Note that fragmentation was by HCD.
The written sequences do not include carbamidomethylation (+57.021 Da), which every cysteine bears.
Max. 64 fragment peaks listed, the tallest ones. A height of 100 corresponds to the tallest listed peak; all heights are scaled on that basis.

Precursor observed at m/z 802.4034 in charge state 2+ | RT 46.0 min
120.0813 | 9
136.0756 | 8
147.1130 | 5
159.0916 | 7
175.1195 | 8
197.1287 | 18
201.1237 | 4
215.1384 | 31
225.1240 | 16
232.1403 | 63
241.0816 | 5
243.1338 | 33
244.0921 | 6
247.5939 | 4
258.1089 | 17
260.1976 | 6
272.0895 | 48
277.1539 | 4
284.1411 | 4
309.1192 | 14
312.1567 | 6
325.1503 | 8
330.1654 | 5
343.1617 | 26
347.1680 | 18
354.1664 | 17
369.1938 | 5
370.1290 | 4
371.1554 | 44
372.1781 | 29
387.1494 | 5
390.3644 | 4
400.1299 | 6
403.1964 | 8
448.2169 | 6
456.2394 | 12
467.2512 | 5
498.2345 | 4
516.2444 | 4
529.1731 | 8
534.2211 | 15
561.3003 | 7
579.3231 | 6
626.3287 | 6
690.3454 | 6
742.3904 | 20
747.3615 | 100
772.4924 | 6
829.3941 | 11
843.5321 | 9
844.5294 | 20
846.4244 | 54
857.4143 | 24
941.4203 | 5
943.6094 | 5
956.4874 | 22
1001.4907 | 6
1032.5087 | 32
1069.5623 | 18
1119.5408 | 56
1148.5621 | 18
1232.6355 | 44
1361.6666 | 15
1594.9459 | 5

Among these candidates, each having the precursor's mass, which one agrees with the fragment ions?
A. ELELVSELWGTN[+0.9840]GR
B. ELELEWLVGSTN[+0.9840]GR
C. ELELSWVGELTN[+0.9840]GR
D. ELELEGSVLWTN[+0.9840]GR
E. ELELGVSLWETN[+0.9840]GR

Answer: C (ELELSWVGELTN[+0.9840]GR). Count the b and y ions that match: 9 for A, 10 for B, 14 for C, 11 for D and 9 for E.

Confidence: 0.99
Peak labels: 159.0916 -> imm(W), 175.1195 -> y1, 201.1237 -> internal-LS, 215.1384 -> a2, 225.1240 -> b2-H2O, 232.1403 -> y2, 243.1338 -> b2, 312.1567 -> internal-ELS-H2O, 330.1654 -> internal-ELS, 347.1680 -> y3, 354.1664 -> b3-H2O, 372.1781 -> b3, 448.2169 -> y4, 467.2512 -> b4-H2O, 516.2444 -> internal-ELSW, 561.3003 -> y5, 690.3454 -> y6, 747.3615 -> y7, 829.3941 -> y8-NH3, 846.4244 -> y8, 1032.5087 -> y9, 1119.5408 -> y10, 1232.6355 -> y11, 1361.6666 -> y12